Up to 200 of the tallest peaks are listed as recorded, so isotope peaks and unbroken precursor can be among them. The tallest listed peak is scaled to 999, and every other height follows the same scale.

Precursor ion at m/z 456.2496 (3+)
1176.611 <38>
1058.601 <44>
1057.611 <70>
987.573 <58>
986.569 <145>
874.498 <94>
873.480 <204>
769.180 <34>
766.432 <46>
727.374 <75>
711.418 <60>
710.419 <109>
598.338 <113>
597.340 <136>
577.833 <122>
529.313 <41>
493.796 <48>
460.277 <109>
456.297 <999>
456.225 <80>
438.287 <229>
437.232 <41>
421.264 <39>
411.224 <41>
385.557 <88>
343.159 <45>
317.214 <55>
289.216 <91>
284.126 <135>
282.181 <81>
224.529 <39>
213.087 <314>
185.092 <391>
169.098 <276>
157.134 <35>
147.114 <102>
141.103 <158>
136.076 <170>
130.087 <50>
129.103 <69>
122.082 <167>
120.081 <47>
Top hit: PDPAIYLHALEK (firm)
Modifications: none
Elemental formula: C64H99N15O18
Theoretical neutral mass: 1365.7293 Da
Precursor mass error: -1.7 ppm
Bond coverage: 8 of 11
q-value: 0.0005
Taxon: Aspergillus oryzae
Interpreted peaks:
129.103 → y1-H2O
130.087 → y1-NH3
136.076 → Y immonium
141.103 → PA-CO internal
147.114 → y1
169.098 → PA internal
185.092 → a2
213.087 → b2
282.181 → PAI internal
284.126 → DPA internal
385.557 → y10 3+
460.277 → y4
493.796 → y8 2+
529.313 → y9 2+
577.833 → y10 2+
597.340 → y5
710.419 → y6
711.418 → y6 isotope
873.480 → y7
986.569 → y8
987.573 → y8 isotope
1057.611 → y9

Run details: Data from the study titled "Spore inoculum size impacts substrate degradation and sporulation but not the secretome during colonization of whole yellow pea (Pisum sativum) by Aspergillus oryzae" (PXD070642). The study's record names Lathyrus oleraceus and Aspergillus oryzae RIB40. Sample conditions: material: aqueous extract of colonized pea; time: 7 days; medium: whole yellow pea (solid-state fermentation). Protease for the digest: trypsin. Spectra from Orbitrap Exploris 480.